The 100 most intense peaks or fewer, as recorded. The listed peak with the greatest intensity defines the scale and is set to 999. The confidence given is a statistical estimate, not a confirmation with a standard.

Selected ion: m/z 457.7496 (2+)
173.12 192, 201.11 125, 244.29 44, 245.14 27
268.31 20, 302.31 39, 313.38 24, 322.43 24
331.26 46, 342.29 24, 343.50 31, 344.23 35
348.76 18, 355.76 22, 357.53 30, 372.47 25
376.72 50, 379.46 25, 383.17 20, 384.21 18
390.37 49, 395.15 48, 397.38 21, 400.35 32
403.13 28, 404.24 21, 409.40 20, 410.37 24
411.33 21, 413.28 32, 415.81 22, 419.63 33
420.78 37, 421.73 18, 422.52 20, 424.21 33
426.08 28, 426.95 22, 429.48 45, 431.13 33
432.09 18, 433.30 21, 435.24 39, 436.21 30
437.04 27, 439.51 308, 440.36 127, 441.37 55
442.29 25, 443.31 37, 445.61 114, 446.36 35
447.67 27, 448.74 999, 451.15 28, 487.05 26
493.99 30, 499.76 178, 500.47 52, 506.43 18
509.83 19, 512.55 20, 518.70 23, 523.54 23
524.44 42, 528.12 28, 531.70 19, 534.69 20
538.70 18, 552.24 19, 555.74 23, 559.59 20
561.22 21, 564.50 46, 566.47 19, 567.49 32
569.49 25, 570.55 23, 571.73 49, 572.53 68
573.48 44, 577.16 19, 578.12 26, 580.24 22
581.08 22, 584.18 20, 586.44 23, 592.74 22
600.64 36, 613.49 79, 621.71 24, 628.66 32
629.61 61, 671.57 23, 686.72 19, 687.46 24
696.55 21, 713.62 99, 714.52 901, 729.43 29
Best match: SITTDELK(+8.01) [fairly high, 90%]
Mods: a heavy SILAC label on K8
Theoretical neutral mass: 913.4848 Da
Precursor error: -0.1 ppm
Matched intensity: 41%
Source protein: Uncharacterized protein (NWMN_1650, A0A0H3K8U3)
Position in protein: 3-10
Measured neutral mass: 913.485 Da
Fragment ions: a(2) = 173.12, b(2) = 201.11, b(3) = 302.31, y(3) = 397.38, precursor-H2O++ = 448.74, y(5) = 613.49, y(6) = 714.52

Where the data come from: The sample comes from Staphylococcus aureus subsp. aureus str. Newman. Proteolytic enzyme: trypsin. Fragment ions were generated by CID. The fragment scans are low resolution (about ±0.5 m/z).